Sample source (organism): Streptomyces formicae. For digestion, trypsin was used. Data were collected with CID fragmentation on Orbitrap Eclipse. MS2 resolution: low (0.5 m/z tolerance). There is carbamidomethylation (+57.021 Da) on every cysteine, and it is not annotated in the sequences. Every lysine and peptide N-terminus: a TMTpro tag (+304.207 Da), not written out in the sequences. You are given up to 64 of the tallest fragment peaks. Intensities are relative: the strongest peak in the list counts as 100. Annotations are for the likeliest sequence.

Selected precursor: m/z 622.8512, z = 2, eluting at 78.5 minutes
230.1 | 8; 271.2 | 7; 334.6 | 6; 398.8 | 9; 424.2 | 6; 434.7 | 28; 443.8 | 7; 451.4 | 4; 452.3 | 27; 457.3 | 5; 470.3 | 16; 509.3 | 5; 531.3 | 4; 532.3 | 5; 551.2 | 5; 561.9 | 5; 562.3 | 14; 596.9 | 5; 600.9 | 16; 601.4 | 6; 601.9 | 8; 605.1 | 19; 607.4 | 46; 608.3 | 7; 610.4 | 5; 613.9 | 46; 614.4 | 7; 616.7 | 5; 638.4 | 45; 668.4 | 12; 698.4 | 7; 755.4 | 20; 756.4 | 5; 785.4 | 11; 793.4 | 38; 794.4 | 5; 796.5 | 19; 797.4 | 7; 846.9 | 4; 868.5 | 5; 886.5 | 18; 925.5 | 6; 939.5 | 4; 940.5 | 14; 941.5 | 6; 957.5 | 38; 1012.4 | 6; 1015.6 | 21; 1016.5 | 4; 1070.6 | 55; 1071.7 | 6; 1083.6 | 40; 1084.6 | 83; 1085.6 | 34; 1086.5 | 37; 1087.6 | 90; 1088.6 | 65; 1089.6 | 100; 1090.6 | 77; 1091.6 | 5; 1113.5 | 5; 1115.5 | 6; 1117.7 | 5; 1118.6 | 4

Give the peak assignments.
y2-NH3+ = 271.2 | b1+ = 452.3 | b2+ = 509.3 | y5+ = 607.4 | y5+ iso1 = 608.3 | a3+ = 610.4 | precursor-H2O++ = 613.9 | b3+ = 638.4 | b4+ = 785.4 | y7+ = 793.4 | y7+ iso1 = 794.4 | b5-H2O+ = 868.5 | b5+ = 886.5 | b6-H2O+ = 939.5 | b6-NH3+ = 940.5 | b6-NH3+ iso1 = 941.5 | b6+ = 957.5 | b7+ = 1070.6 | b7+ iso1 = 1071.7

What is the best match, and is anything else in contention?
- FGEFTALR | 99%